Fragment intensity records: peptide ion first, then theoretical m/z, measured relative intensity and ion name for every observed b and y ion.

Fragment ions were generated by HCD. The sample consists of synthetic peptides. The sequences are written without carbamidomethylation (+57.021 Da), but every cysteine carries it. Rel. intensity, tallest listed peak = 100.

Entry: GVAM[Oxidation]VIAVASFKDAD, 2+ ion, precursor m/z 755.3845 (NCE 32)
[
#1 134.045=12 "y1"
#2 157.097=39 "b2"
#3 205.082=7 "y2"
#4 228.134=100 "b3"
#5 375.170=89 "b4"
#6 448.204=88 "y4"
#7 462.227=7 "y9(2+)"
#8 474.238=64 "b5"
#9 587.322=22 "b6"
#10 595.272=57 "y5"
#11 658.359=24 "b7"
#12 682.304=63 "y6"
#13 753.341=92 "y7"
#14 757.428=8 "b8"
#15 828.465=6 "b9"
#16 852.410=61 "y8"
#17 923.447=100 "y9"
#18 1036.531=92 "y10"
#19 1062.565=5 "b11"
#20 1135.599=42 "y11"
#21 1282.635=6 "y12"
#22 1353.672=7 "y13"
]

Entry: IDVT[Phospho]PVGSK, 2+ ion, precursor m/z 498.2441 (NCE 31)
[
#1 147.113=12 "y1"
#2 229.118=55 "b2"
#3 234.145=5 "y2"
#4 291.166=25 "y3"
#5 328.187=3 "b3"
#6 384.189=13 "y7(2+)"
#7 390.235=5 "y4"
#8 441.702=1 "y8(2+)"
#9 487.287=100 "y5"
#10 668.302=7 "y6"
#11 767.370=28 "y7"
#12 882.397=66 "y8"
]

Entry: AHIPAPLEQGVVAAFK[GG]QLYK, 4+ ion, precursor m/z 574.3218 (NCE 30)
[
#1 147.113=9 "y1"
#2 209.103=14 "b2"
#3 294.169=32 "b6(2+)"
#4 310.176=12 "y2"
#5 322.187=32 "b3"
#6 350.711=6 "b7(2+)"
#7 415.232=6 "b8(2+)"
#8 419.240=3 "b4"
#9 423.260=4 "y3"
#10 470.766=5 "y6(2+)"
#11 489.277=1 "y12(3+)"
#12 490.277=100 "b5"
#13 506.285=5 "y7(2+)"
#14 507.772=3 "b10(2+)"
#15 541.803=11 "y8(2+)"
#16 551.319=9 "y4"
#17 557.306=5 "b11(2+)"
#18 587.330=5 "b6"
#19 591.338=10 "y9(2+)"
#20 602.337=2 "y15(3+)"
#21 640.872=3 "y10(2+)"
#22 642.359=2 "b13(2+)"
#23 669.382=9 "y11(2+)"
#24 700.414=21 "b7"
#25 733.412=9 "y12(2+)"
#26 751.412=2 "b15(2+)"
#27 793.457=14 "y5"
#28 797.933=7 "y13(2+)"
#29 829.457=7 "b8"
#30 854.475=3 "y14(2+)"
#31 872.481=2 "b16(2+)"
#32 903.001=2 "y15(2+)"
#33 940.525=18 "y6"
#34 1011.562=25 "y7"
#35 1014.537=3 "b10"
#36 1082.599=28 "y8"
#37 1181.668=15 "y9"
#38 1337.758=3 "y11"
]